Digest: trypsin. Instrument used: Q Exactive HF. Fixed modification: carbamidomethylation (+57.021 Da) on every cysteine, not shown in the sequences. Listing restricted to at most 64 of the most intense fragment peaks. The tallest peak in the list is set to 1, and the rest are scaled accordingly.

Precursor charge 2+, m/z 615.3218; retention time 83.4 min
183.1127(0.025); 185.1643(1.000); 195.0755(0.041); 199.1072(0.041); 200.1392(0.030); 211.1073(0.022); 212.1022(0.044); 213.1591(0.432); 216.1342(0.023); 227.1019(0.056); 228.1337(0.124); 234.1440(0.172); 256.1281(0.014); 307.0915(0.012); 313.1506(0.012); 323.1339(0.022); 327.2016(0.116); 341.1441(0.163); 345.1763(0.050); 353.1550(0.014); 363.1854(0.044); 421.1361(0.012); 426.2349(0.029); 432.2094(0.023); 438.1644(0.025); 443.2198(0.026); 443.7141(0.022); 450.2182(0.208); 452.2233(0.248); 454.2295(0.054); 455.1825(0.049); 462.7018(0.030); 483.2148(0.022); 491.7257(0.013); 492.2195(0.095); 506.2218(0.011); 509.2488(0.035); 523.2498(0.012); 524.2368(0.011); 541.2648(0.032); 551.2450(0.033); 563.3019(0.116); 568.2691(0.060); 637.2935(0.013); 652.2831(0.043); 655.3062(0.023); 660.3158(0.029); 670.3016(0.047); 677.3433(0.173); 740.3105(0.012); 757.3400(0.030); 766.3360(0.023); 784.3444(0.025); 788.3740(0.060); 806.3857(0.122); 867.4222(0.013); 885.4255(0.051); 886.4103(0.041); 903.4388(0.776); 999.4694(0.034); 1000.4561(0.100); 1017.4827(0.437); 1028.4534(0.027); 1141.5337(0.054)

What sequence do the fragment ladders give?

Precursor: m/z 615.3218; charge: 2+; neutral mass: 1228.629 Da.

In the y series, reading runs from the C-terminus and begins at water plus a proton (19.018):
y2 234.1440: +215.1262 = possibly K + S (order not shown)
y3 363.1854: +129.0414 = E
y4 450.2182: +87.0328 = S
y5 563.3019: +113.0837 = L/I
y6 677.3433: +114.0414 = N
y7 806.3857: +129.0424 = E
y8 903.4388: +97.0531 = P
y9 1017.4827: +114.0439 = N
MH+ - last y ion: 212.15 = possibly L/I + V (order not shown)

b-ion series, N-terminus onward, starting at 1.007 (a proton):
b2 213.1591: +212.1518 = possibly L/I + V (order not shown)
b3 327.2016: +114.0425 = N

Sequence with mass gaps: (212.1518 Da)NPENLSE(215.1262 Da). L is written for L/I.

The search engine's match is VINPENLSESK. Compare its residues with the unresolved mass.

VI weighs 212.152, for the gap of 212.1518.
SK weighs 215.127, for the gap of 215.1262.
Total: 1228.630 Da calculated, 1228.629 Da from the precursor.

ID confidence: 99%
Identified fragments: a2 at 185.1643; int PE-28 at 199.1072; int IN-28 at 200.1392; int NP at 212.1022; b2 at 213.1591; y2-18 at 216.1342; int PE at 227.1019; int IN at 228.1337; y2 at 234.1440; int NPE-18 at 323.1339; b3 at 327.2016; int NPE at 341.1441; y3-18 at 345.1763; y3 at 363.1854; y4-18 at 432.2094; y8-18(2+) at 443.2198; y8-17(2+) at 443.7141; y4 at 450.2182; y8(2+) at 452.2233; int INPE at 454.2295; y9(2+) at 509.2488; y5 at 563.3019; y6-17 at 660.3158; int PENLSE at 670.3016; y6 at 677.3433; y7-18 at 788.3740; y7 at 806.3857; y8-18 at 885.4255; y8-17 at 886.4103; y8 at 903.4388; y9-18 at 999.4694; y9-17 at 1000.4561; y9 at 1017.4827